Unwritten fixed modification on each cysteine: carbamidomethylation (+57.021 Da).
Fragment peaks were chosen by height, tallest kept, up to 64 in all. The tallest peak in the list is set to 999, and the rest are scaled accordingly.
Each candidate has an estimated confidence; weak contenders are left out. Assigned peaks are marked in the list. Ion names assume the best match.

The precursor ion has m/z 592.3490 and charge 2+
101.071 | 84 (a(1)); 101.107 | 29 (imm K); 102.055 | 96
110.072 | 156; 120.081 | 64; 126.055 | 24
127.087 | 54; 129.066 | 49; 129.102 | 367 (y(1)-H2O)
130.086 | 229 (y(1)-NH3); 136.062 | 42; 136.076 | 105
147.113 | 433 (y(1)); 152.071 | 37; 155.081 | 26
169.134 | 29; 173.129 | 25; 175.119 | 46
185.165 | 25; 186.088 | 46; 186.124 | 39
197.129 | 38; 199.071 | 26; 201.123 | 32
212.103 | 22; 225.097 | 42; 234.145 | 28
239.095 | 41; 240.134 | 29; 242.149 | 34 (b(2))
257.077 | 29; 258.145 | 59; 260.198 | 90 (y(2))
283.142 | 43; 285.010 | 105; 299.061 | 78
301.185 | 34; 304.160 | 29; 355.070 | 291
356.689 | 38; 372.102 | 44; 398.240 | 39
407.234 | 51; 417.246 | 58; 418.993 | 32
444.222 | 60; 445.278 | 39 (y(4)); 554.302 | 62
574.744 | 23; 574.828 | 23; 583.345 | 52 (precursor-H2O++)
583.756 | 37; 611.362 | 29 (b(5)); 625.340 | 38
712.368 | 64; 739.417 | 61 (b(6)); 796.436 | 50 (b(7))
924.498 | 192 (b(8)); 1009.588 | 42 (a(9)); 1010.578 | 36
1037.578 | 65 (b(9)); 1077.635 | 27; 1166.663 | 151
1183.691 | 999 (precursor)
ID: QLRNVQGQLK (99%)
Modified residues: none | Chemical formula: C50H90N18O15 | Error: +0.1 ppm | Explained intensity: 52% | Precursor neutral mass: 1182.683 Da | Stretches of unproven order: Q1-L2, R3-V5

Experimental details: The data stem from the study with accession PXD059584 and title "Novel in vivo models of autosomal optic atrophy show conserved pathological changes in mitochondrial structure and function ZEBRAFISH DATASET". Biological source: Danio rerio. The sample: material: larval heads. Protein digestion was performed with trypsin. MS/MS acquired on Q Exactive. Fragment m/z values are singly charged equivalents where a charge could be assigned, and as recorded otherwise.